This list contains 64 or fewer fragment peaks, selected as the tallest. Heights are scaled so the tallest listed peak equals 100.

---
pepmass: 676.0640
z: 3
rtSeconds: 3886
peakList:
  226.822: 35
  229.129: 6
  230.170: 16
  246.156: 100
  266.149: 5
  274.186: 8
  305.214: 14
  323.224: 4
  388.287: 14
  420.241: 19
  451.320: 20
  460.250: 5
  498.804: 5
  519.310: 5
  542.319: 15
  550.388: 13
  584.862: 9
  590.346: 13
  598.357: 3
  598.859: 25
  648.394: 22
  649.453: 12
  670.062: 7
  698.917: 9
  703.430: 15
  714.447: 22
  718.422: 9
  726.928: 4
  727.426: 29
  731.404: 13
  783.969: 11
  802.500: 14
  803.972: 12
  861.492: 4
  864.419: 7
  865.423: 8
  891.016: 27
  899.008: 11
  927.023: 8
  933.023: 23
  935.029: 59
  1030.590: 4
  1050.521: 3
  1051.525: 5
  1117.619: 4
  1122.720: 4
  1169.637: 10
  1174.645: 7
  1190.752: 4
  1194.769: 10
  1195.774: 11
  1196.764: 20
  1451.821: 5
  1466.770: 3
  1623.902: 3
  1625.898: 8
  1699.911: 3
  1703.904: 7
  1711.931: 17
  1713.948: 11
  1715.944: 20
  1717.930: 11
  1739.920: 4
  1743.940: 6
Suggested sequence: [+304.2071]-DK[+304.2071]GSSLVTGIVDAR, probability 0.99
Modified residues: a TMTpro tag on the N-terminus and a TMTpro tag on K2; Matched intensity: 42%; Bond coverage: 11 of 13; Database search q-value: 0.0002; Observed mass: 2025.170 Da
Peak assignments:
| m/z | ion |
|---|---|
| 246.16 | y2 |
| 727.43 | b9(2+) |
| 891.02 | b12(2+) |
| 598.86 | b6(2+) |
| 648.39 | b7(2+) |
| 420.24 | b1 |
| 542.32 | b5(2+) |
| 305.21 | tag ion |
| 590.35 | b6-NH3(2+) |
| 731.40 | y7 |
| 803.97 | y13(2+) |
| 783.97 | b10(2+) |
| 718.42 | b9-H2O(2+) |
| 698.92 | b8(2+) |
| 1174.65 | y12 |
| 670.06 | parent-H2O(3+) |
| 229.13 | y2-NH3 |
| 460.25 | y4 |
| 498.80 | b4(2+) |
| 1030.59 | y10 |
| 1117.62 | y11 |

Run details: The protease here was trypsin. For these measurements the instrument was Orbitrap Fusion Lumos.